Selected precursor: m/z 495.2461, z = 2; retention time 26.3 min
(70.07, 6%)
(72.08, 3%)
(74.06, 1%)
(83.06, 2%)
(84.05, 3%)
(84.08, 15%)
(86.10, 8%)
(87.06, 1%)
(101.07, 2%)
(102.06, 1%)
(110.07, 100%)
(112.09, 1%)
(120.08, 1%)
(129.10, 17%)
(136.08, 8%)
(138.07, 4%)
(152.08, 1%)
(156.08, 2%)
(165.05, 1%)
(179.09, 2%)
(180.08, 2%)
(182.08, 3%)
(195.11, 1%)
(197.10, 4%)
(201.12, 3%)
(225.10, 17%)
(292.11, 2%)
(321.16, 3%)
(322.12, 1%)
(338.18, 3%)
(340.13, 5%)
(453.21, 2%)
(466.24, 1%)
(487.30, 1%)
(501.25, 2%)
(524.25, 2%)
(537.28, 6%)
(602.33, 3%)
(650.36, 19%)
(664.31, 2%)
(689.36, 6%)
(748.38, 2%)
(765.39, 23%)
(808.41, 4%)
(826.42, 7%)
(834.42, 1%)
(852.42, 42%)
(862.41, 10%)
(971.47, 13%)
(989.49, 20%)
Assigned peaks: y1 +Y 182.08; y2 +R 338.18; y3 +Q 466.24; y4 +A 537.28; y5 +I 650.36; y6 +D 765.39; y7 +S 852.42; b2 +HS 225.10; b3 +D 340.13; b4 +I 453.21; b5 +A 524.25; b7 +QR 808.41; y2-NH3 321.16; y6-NH3 748.38; y7-H2O 834.42; b3-H2O 322.12; a2 197.10; prec 989.49; imm(Q-NH3) 84.05; imm(L/I) 86.10; imm(Q) 101.07; imm(H) 110.07; imm(R-NH3) 112.09; imm(Y) 136.08
Candidate: HSDIAQRY
Estimated probability: 99%
Modified residues: none; Elemental formula: C42H64N14O14; Backbone bonds with an ion: 7 of 7; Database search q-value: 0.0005; Source protein: Endoplasmic reticulum resident protein 44 (ERP44, Q9BS26); Species: Homo sapiens; Residues the ladder does not order: none

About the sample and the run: This one is from Homo sapiens. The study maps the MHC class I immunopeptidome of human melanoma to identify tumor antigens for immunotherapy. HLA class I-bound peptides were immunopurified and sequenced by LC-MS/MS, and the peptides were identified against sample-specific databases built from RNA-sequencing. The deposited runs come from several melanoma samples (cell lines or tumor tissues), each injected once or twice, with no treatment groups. The sample: extract: MHC class I immunoprecipitated peptides. These are peptides measured without any protease digest. Tandem mass spectra were obtained on orbitrap.